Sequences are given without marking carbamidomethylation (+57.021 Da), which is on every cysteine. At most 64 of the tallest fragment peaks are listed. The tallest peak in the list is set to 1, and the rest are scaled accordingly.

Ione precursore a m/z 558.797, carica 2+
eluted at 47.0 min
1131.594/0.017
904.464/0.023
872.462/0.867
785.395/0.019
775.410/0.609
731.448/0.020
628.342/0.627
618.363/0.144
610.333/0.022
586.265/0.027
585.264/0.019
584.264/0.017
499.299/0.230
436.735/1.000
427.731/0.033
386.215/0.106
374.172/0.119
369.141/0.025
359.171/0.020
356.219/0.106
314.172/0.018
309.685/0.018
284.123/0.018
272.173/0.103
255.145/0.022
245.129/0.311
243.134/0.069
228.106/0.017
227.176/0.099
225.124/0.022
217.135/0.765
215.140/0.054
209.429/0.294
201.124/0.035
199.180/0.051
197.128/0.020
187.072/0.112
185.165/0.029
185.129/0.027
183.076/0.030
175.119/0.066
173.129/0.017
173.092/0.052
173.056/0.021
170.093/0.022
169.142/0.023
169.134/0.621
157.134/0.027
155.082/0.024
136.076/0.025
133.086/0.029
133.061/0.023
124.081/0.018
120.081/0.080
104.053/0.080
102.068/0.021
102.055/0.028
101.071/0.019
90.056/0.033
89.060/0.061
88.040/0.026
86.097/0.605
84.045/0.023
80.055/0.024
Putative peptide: LMPFEINPR
Reliability: 99%
Mods: none | Molecular formula: C51H81N13O13S | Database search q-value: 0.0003 | Organism: Synechocystis sp.
Fragment matches:
1131.594/0.017 ?
904.464/0.023 ?
872.462/0.867 y7
785.395/0.019 ?
775.410/0.609 y6
731.448/0.020 ?
628.342/0.627 y5
618.363/0.144 ?
610.333/0.022 y5-H2O
586.265/0.027 ?
585.264/0.019 ?
584.264/0.017 ?
499.299/0.230 y4
436.735/1.000 y7²⁺
427.731/0.033 y7-H2O²⁺
386.215/0.106 y3
374.172/0.119 PFE internal
369.141/0.025 ?
359.171/0.020 ?
356.219/0.106 ?
314.172/0.018 ?
309.685/0.018 ?
284.123/0.018 ?
272.173/0.103 y2
255.145/0.022 y2-NH3
245.129/0.311 b2
243.134/0.069 EI internal
228.106/0.017 ?
227.176/0.099 ?
225.124/0.022 EI-H2O internal
217.135/0.765 a2
215.140/0.054 EI-CO internal
209.429/0.294 ?
201.124/0.035 ?
199.180/0.051 ?
197.128/0.020 ?
187.072/0.112 ?
185.165/0.029 ?
185.129/0.027 ?
183.076/0.030 ?
175.119/0.066 y1
173.129/0.017 ?
173.092/0.052 ?
173.056/0.021 ?
170.093/0.022 ?
169.142/0.023 ?
169.134/0.621 ?
157.134/0.027 ?
155.082/0.024 ?
136.076/0.025 ?
133.086/0.029 ?
133.061/0.023 ?
124.081/0.018 ?
120.081/0.080 Imm-F
104.053/0.080 Imm-M
102.068/0.021 ?
102.055/0.028 Imm-E
101.071/0.019 ?
90.056/0.033 ?
89.060/0.061 ?
88.040/0.026 ?
86.097/0.605 Imm-L/I
84.045/0.023 Imm-E-H2O
80.055/0.024 ?

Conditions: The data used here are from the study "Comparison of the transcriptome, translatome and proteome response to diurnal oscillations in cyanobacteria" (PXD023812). This sample is of Synechocystis sp. PCC 6803 substr. GT-I origin. The sample: strain: PCC 6803 substrain GT-I; material: cells; medium: BG-11; setting: turbidostat photobioreactor, artificial day-night light regime, 7% CO2. The peptides come from proteins digested with trypsin. MS instrument: Q Exactive HF | fragmentation: HCD.